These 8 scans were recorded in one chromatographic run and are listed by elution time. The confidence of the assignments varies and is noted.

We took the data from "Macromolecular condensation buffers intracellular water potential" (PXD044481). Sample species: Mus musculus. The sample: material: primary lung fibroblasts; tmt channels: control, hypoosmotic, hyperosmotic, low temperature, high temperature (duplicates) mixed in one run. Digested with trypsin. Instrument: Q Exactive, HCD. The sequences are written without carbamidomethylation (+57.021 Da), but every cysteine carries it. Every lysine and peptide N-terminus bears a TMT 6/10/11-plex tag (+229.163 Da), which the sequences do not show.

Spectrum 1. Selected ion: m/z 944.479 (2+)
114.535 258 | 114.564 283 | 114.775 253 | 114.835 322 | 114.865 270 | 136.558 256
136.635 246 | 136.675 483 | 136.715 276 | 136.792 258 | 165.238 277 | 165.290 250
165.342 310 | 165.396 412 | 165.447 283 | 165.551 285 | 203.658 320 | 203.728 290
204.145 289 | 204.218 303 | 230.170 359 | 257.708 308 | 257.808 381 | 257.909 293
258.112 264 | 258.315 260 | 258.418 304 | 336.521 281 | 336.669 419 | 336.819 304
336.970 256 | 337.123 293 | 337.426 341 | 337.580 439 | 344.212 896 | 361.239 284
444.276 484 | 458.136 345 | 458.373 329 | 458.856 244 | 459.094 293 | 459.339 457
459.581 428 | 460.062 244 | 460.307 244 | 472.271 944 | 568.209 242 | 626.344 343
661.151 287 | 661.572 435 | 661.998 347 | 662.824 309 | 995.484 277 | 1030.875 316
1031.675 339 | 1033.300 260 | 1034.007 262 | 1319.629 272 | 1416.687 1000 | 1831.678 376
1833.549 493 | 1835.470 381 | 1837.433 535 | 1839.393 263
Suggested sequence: NQPGPP(ox)GPP(ox)GPP(ox)GSAGAR
ID confidence: outside chance, 30%
Precursor neutral mass: 1886.943 Da
Ion assignments: 230.170 tag ion | 344.212 b(1) | 444.276 a(2) | 472.271 b(2) | 626.344 b(4) | 995.484 y(11) | 1319.629 y(15) | 1416.687 y(16)

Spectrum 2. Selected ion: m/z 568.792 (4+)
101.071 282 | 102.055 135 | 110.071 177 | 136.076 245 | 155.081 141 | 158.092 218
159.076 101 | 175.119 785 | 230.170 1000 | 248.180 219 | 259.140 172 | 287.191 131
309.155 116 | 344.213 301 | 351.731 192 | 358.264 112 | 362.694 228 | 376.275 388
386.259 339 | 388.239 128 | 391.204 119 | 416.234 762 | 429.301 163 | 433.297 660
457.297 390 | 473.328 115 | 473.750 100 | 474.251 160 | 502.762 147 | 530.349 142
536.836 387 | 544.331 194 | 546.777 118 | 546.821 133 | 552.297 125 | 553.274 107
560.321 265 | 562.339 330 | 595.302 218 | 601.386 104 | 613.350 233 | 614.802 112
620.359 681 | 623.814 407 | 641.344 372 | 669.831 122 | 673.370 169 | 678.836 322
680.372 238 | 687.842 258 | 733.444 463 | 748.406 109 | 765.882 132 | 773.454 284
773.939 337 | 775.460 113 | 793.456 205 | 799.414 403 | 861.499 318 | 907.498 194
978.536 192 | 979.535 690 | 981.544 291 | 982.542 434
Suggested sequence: GEPGATGVQGPPGPAGEEGK with a sodium ion in place of a proton (+21.982 Da) (unlocalised)
ID confidence: probable, 90%
Precursor neutral mass: 2271.139 Da
Ion assignments: 101.071 Q immonium | 102.055 E immonium | 230.170 tag ion | 287.191 b(1) | 309.155 int GPPG | 358.264 y(1)-18 | 376.275 y(1) | 388.239 a(2) | 416.234 b(2) | 433.297 y(2) | 544.331 y(3)-18 | 546.777 y(9)^2 | 552.297 b(4)-18 | 562.339 y(3) | 595.302 y(10)^2 | 613.350 a(5) | 623.814 y(11)^2 | 641.344 b(5) | 678.836 y(12)-18^2 | 687.842 y(12)^2 | 765.882 y(14)^2 | 799.414 b(7)

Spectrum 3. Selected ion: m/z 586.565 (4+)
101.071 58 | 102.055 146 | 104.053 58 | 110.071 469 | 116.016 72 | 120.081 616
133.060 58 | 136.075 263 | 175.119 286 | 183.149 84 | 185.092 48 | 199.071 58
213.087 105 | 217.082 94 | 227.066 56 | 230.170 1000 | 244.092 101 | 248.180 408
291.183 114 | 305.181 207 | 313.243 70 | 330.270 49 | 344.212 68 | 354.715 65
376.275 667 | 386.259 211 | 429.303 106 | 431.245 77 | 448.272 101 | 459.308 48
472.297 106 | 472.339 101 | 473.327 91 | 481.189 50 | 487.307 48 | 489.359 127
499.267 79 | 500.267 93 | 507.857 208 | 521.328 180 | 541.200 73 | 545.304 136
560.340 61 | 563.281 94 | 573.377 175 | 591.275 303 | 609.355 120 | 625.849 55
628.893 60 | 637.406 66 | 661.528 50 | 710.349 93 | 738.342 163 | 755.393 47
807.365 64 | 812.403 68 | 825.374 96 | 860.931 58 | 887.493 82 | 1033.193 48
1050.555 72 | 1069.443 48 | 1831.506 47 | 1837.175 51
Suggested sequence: NSCFSEDQMAKPIK picked at isotope +1
ID confidence: secure, 99%
Elemental formula: C93[13C]12H171N22[15N]3O30S2 | Share of listed intensity explained: 48% | Precursor neutral mass: 2342.231 Da (M+1 peak)
Ion assignments: 101.071 Q immonium | 102.055 E immonium | 104.053 M immonium | 120.081 F immonium | 230.170 tag ion | 344.212 b(1) | 376.275 y(1) | 431.245 b(2) | 472.339 y(4)^2 | 489.359 y(2) | 507.857 y(5)^2 | 560.340 int MAK | 563.281 a(3) | 573.377 y(6)^2 | 591.275 b(3) | 628.893 y(7)-17^2 | 637.406 y(7)^2 | 710.349 a(4) | 738.342 b(4) | 807.365 b(5)-18 | 825.374 b(5) | 1069.443 b(7)

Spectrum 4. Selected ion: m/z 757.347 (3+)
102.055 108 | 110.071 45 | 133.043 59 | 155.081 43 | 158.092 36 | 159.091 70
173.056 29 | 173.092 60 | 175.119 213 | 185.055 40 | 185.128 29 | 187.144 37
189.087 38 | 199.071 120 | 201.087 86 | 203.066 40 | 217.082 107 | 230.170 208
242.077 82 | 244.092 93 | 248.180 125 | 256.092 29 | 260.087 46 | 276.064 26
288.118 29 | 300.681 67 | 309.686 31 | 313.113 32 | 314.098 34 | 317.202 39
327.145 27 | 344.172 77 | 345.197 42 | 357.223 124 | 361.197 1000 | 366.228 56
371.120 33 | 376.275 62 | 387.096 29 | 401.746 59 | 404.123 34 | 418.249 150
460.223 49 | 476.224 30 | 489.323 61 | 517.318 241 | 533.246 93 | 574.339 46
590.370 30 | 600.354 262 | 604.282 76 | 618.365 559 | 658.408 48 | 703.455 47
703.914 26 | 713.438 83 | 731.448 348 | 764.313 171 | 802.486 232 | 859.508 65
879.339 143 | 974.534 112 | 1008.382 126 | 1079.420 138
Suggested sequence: STVTLAGDSEAEDCAGDWR picked at isotope +1
ID confidence: secure, 99%
Elemental formula: C90[13C]4H146N25[15N]O37S | Share of listed intensity explained: 84% | Precursor neutral mass: 2269.019 Da (M+1 peak)
Ion assignments: 102.055 E immonium | 133.043 C(cam) immonium | 158.092 y(1)-17 | 159.091 W immonium | 173.056 int GD | 173.092 int EA-28 | 175.119 y(1) | 185.055 int DS-18 | 185.128 int LA | 189.087 int SE-28 | 199.071 int SE-18 | 201.087 int EA | 203.066 int DS | 217.082 int SE | 230.170 tag ion | 242.077 int GDS-18 | 244.092 int AGD | 260.087 int GDS | 276.064 int DC | 288.118 int SEA | 317.202 b(1) | 344.172 y(2)-17 | 361.197 y(2) | 404.123 int DCAG | 418.249 b(2) | 476.224 y(3) | 489.323 a(3) | 517.318 b(3) | 533.246 y(4) | 590.370 a(4) | 600.354 b(4)-18 | 604.282 y(5) | 618.365 b(4) | 703.455 a(5) | 713.438 b(5)-18 | 731.448 b(5) | 764.313 y(6) | 802.486 b(6) | 859.508 b(7) | 879.339 y(7) | 974.534 b(8) | 1008.382 y(8) | 1079.420 y(9)

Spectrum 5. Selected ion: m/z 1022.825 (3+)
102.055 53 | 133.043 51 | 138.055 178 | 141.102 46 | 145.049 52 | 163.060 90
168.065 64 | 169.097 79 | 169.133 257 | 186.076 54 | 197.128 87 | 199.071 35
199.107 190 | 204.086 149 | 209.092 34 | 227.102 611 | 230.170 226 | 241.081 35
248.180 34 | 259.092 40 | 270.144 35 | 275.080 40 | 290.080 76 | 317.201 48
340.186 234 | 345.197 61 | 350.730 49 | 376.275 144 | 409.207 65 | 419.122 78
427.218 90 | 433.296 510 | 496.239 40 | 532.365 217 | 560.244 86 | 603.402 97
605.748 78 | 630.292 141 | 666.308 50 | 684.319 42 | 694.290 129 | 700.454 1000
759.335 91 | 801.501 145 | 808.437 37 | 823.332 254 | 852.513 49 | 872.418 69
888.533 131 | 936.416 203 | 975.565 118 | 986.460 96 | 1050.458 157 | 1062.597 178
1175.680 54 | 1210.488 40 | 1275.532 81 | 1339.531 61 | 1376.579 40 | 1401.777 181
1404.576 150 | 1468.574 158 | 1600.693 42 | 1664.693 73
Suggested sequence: DM(ox)SDELNCEEPVPELSSSTPAVGK picked at isotope +1
ID confidence: secure, 99%
Elemental formula: C122[13C]8H211N29[15N]2O49S2 | Share of listed intensity explained: 86% | Precursor neutral mass: 3065.453 Da (M+1 peak)
Ion assignments: 102.055 E immonium | 133.043 C(cam) immonium | 141.102 int PA-28 | 169.097 int PA | 169.133 int PV-28 | 197.128 int PV | 199.107 int TP | 209.092 int EP-18 | 227.102 int EP | 230.170 tag ion | 241.081 int EE-18 | 259.092 int EE | 270.144 int TPA | 275.080 int NC | 290.080 int CE | 317.201 a(1) | 340.186 int PEL | 345.197 b(1) | 350.730 y(5)^2 | 376.275 y(1) | 419.122 int CEE | 427.218 int PELS | 433.296 y(2) | 532.365 y(3) | 603.402 y(4) | 630.292 b(4)-64 | 694.290 b(4) | 700.454 y(5) | 759.335 b(5)-64 | 801.501 y(6) | 823.332 b(5) | 872.418 b(6)-64 | 888.533 y(7) | 936.416 b(6) | 975.565 y(8) | 986.460 b(7)-64 | 1050.458 b(7) | 1062.597 y(9) | 1175.680 y(10) | 1210.488 b(8) | 1275.532 b(9)-64 | 1339.531 b(9) | 1401.777 y(12) | 1404.576 b(10)-64 | 1468.574 b(10) | 1600.693 b(12)-64 | 1664.693 b(12)

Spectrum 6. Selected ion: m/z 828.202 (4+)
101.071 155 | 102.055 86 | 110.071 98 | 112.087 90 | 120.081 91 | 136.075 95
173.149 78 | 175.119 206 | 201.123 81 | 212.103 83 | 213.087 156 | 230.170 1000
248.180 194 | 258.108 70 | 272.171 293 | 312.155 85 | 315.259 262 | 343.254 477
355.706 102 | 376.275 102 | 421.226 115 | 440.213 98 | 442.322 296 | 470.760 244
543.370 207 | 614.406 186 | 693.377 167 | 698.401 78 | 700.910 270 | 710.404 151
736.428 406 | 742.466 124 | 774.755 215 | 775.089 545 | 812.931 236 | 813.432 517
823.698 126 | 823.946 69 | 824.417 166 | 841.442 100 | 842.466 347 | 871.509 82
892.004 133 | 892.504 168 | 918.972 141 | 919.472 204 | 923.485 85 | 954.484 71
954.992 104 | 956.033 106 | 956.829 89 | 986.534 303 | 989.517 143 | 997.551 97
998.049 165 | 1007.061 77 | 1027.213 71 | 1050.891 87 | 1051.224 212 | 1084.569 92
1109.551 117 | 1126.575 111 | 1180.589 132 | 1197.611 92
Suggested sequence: IVTAQEN(deam)GKAPDVQTVAGEVMGPQRPR picked at isotope +2
ID confidence: probable, 90%
Elemental formula: C136[13C]8H241N39[15N]2O45S | Share of listed intensity explained: 84% | Precursor neutral mass: 3308.779 Da (M+2 peak)
Ion assignments: 101.071 Q immonium | 102.055 E immonium | 112.087 R-17 immonium | 175.119 y(1) | 201.123 int VT | 213.087 int PD | 230.170 tag ion | 258.108 int QE | 272.171 y(2) | 312.155 int PDV | 315.259 a(1) | 343.254 b(1) | 355.706 y(6)^2 | 421.226 y(7)^2 | 440.213 int PDVQ | 442.322 b(2) | 470.760 y(8)^2 | 543.370 b(3) | 614.406 b(4) | 693.377 y(6)-17 | 700.910 b(9)^2 | 710.404 y(6) | 736.428 b(10)^2 | 742.466 b(5) | 774.755 y(20)^3 | 775.089 y(20)^3 isotope | 812.931 y(15)^2 | 813.432 y(15)^2 isotope | 824.417 y(7)-17 | 841.442 y(7) | 842.466 b(12)^2 | 871.509 b(6) | 892.004 b(13)^2 | 892.504 b(13)^2 isotope | 918.972 y(17)^2 | 919.472 y(17)^2 isotope | 923.485 y(8)-17 | 954.484 y(18)^2 | 954.992 y(18)^2 isotope | 956.033 b(14)^2 | 986.534 b(7) | 997.551 b(15)-18^2 | 998.049 b(15)-17^2 | 1109.551 y(10)-17 | 1126.575 y(10) | 1180.589 y(11)-17 | 1197.611 y(11)

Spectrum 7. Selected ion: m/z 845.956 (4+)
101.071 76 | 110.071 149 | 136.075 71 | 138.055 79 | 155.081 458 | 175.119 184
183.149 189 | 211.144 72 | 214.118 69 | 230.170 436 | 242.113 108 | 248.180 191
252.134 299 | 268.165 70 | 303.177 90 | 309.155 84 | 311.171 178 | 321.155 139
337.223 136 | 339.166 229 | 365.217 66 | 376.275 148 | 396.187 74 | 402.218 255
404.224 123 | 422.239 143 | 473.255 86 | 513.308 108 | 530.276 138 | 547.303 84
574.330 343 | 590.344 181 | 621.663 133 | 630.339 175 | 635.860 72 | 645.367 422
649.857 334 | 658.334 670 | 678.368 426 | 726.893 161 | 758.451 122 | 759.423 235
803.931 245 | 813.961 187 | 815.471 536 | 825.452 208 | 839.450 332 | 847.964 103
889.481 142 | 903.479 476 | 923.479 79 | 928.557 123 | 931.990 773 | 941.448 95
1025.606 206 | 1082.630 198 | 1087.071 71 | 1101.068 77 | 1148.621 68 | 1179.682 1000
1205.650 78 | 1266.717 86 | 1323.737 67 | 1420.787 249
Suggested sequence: GDAGQPGEKGPPGAQGPPGSPGPLGIAGLTGAR picked at isotope +1
ID confidence: secure, 99%
Elemental formula: C141[13C]8H241N41[15N]2O46 | Share of listed intensity explained: 83% | Precursor neutral mass: 3379.795 Da (M+1 peak)
Ion assignments: 101.071 Q immonium | 155.081 int PG | 175.119 y(1) | 183.149 int PL-28 | 211.144 int PL | 230.170 tag ion | 242.113 int PGS | 252.134 int GPP | 268.165 int GPL | 303.177 y(3) | 309.155 int GPPG | 339.166 int PPGS | 365.217 int PGPL | 396.187 int PGSPG | 402.218 b(2) | 404.224 y(4) | 422.239 int PGPLG | 473.255 b(3) | 513.308 y(11)^2 | 530.276 b(4) | 574.330 y(6) | 590.344 y(13)^2 | 630.339 a(5) | 645.367 y(7) | 649.857 b(9)^2 | 658.334 b(5) | 678.368 b(10)^2 | 726.893 b(11)^2 | 758.451 y(8) | 759.423 y(17)^2 | 803.931 b(13)^2 | 815.471 y(9) | 839.450 b(14)^2 | 903.479 b(15)^2 | 923.479 b(16)-17^2 | 928.557 y(10) | 931.990 b(16)^2 | 941.448 b(8) | 1025.606 y(11) | 1082.630 y(12) | 1101.068 b(20)^2 | 1179.682 y(13) | 1266.717 y(14) | 1323.737 y(15) | 1420.787 y(16)

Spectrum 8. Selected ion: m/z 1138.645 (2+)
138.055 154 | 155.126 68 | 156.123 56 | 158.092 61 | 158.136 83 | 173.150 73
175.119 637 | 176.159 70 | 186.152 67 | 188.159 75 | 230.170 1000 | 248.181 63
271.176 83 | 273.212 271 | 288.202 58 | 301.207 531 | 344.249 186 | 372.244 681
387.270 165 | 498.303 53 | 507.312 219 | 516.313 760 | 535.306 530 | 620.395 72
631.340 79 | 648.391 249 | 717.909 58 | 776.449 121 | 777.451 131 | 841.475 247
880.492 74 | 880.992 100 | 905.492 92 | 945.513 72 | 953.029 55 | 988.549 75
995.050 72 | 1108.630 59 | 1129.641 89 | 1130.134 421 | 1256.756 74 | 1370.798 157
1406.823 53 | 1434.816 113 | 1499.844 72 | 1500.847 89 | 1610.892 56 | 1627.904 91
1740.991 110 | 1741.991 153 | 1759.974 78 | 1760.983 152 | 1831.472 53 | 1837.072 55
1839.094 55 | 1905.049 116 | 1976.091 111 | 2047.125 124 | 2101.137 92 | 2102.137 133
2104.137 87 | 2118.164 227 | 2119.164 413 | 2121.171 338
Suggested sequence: AAYLQEN(deam)GKPLDEVLR picked at isotope +1
ID confidence: probable, 90%
Elemental formula: C96[13C]8H169N23[15N]2O31 | Share of listed intensity explained: 63% | Precursor neutral mass: 2275.275 Da (M+1 peak)
Ion assignments: 158.092 y(1)-17 | 175.119 y(1) | 230.170 tag ion | 271.176 y(2)-17 | 273.212 a(1) | 288.202 y(2) | 301.207 b(1) | 344.249 a(2) | 372.244 b(2) | 387.270 y(3) | 498.303 y(4)-18 | 507.312 a(3) | 516.313 y(4) | 535.306 b(3) | 620.395 a(4) | 631.340 y(5) | 648.391 b(4) | 717.909 b(9)^2 | 776.449 b(5) | 777.451 b(5) isotope | 841.475 y(7) | 880.492 b(12)^2 | 880.992 b(12)^2 isotope | 905.492 b(6) | 1759.974 b(12) | 1760.983 b(12) isotope | 2101.137 b(15) | 2102.137 b(15) isotope